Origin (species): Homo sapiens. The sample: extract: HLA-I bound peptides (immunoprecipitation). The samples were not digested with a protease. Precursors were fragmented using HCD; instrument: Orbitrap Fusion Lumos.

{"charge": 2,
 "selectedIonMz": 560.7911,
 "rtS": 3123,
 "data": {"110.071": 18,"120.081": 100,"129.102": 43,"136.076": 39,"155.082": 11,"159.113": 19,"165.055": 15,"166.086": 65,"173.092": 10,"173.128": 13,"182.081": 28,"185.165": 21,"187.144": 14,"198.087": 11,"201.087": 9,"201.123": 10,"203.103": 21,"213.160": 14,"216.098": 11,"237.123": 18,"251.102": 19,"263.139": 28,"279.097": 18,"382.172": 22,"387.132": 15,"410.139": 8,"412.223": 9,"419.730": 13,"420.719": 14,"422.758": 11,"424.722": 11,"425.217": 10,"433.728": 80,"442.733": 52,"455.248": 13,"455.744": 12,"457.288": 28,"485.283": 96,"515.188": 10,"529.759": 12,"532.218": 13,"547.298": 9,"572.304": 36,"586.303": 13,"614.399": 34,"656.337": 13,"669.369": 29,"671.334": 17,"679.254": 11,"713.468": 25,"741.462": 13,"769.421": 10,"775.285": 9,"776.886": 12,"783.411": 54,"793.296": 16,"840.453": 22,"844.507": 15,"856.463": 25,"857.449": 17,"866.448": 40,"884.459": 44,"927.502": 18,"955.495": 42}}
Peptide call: RTNLPSNTAF [confident, 99%]
Elemental formula: C48H77N15O16
Precursor error: +0.3 ppm
Share of listed intensity explained: 49%
Bonds covered: 5 of 9
From protein: Aldehyde oxidase (AOX1, Q06278)
Position in protein: 911-920
Protein's organism: Homo sapiens
Fragment annotation: 120.081 [immonium F], 155.082 [int TA-H2O], 166.086 [y1], 173.092 [int TA], 198.087 [int TN-H2O], 216.098 [int TN], 237.123 [y2], 433.728 [b8-H2O++], 442.733 [b8++], 457.288 [a4], 485.283 [b4], 669.369 [b6], 783.411 [b7], 856.463 [a8], 866.448 [b8-H2O], 884.459 [b8], 927.502 [a9], 955.495 [b9]